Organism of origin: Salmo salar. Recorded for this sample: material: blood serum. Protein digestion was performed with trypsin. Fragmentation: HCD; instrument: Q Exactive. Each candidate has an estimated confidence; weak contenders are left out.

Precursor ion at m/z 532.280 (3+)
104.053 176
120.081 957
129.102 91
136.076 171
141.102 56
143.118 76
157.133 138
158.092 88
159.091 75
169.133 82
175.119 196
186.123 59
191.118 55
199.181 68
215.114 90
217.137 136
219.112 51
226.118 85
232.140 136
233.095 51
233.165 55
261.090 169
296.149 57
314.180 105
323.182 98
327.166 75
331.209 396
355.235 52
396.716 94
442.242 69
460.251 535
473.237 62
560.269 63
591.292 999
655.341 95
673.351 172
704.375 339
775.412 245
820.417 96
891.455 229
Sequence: TGK(cam)ESLFAIMEVGR 0.50 / (cam)-TGKESLFAIMEVGR 0.20
Peak assignments (top candidate): 591.292 y5, 120.081 immonium F, 460.251 y4, 331.209 y3, 704.375 y6, 775.412 y7, 891.455 b8, 175.119 y1, 104.053 immonium M, 673.351 b6, 261.090 internal ME, 232.140 y2, 314.180 y3-17, 820.417 b7, 655.341 b6-18, 215.114 y2-17, 158.092 y1-17, 327.166 b3-17, 442.242 y4-18, 560.269 b5, 473.237 b4, 296.149 y5^2+, 191.118 internal FA-28, 233.095 internal ME-28, 219.112 internal FA